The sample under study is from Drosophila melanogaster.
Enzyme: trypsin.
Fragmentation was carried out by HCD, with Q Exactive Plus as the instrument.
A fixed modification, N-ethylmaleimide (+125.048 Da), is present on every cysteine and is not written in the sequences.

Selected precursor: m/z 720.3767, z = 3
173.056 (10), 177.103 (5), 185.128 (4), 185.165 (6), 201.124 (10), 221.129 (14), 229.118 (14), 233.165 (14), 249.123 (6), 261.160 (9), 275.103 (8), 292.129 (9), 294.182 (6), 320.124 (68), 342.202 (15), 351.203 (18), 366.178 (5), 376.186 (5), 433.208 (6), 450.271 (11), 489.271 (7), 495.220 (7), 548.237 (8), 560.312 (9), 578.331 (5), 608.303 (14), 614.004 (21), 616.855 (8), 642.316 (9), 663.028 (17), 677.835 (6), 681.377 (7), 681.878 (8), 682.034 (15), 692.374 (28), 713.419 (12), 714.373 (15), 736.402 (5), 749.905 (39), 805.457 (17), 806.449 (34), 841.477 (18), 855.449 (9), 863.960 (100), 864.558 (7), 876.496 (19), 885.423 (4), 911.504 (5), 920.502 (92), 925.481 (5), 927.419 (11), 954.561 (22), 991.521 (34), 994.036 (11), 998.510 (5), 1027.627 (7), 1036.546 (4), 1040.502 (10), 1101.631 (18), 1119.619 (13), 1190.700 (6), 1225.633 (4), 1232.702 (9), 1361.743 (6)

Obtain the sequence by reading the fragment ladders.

Precursor neutral mass is 2158.108 Da (m/z 720.3767, charge state 3+).

y ions read from the C-terminal end; the starting point is water plus a proton (19.018):
y2 294.182: +275.164 = maybe F + K; order not shown
y3 351.203: +57.021 = G
y4 450.271: +99.068 = V
y5 578.331: +128.060 = Q
y6 692.374: +114.043 = N
y7 805.457: +113.083 = L/I
y8 876.496: +71.039 = A
y9 991.521: +115.025 = D
y10 1119.619: +128.098 = K
y11 1232.702: +113.083 = L/I
y12 1361.743: +129.041 = E
Remaining mass between the last y ion and MH+: 797.37 = residues left unassigned

Here is the b series, read from the N-terminus and starting from a proton (1.007):
b2 173.056: +172.049 = maybe D + G; order not shown
b3 320.124: +147.068 = F
b4 433.208: +113.084 = L/I
b5 548.237: +115.029 = D
b ion 927.419: +379.182 = residues left unassigned
b ion 1040.502: +113.083 = L/I

The complement of y 1361.743 lies 250.14 from b 548.237: maybe H + L/I; order not shown

The steps fix [172.049]FLD[250.14]ELKDALNQVG[275.164], where a mass stands for residues that they leave open. Each L may be isoleucine.

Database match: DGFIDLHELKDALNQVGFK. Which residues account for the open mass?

DG weighs 172.048, for the gap of 172.049.
LH weighs 250.143, for the gap of 250.14.
FK weighs 275.163, for the gap of 275.164.
The peptide's calculated mass is 2158.106 Da.

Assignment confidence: near certain, 99%
Explained peaks: y2 294.182, y3 351.203, y4 450.271, y5 578.331, y6 692.374, y7 805.457, y8 876.496, y9 991.521, y10 1119.619, y10++ 560.312, y11 1232.702, y11++ 616.855, y12 1361.743, y12++ 681.377, y13++ 749.905, y14++ 806.449, y15++ 863.960, y16++ 920.502, y16+++ 614.004, y17++ 994.036, y17+++ 663.028, y18+++ 682.034, b2 173.056, b3 320.124, b4 433.208, b5 548.237, b8 927.419, b9 1040.502, b11++ 642.316, b12++ 677.835, y15-NH3++ 855.449, y16-H2O++ 911.504, a3 292.129, precursor-H2O+++ 714.373, internal-AL 185.128, internal-ID-CO 201.124, internal-ID 229.118, internal-FI-CO 233.165, internal-FI 261.160, internal-IDL 342.202, internal-DLH 366.178, internal-FID 376.186, internal-FIDL 489.271, internal-DLHE 495.220, y12++ 13C 681.878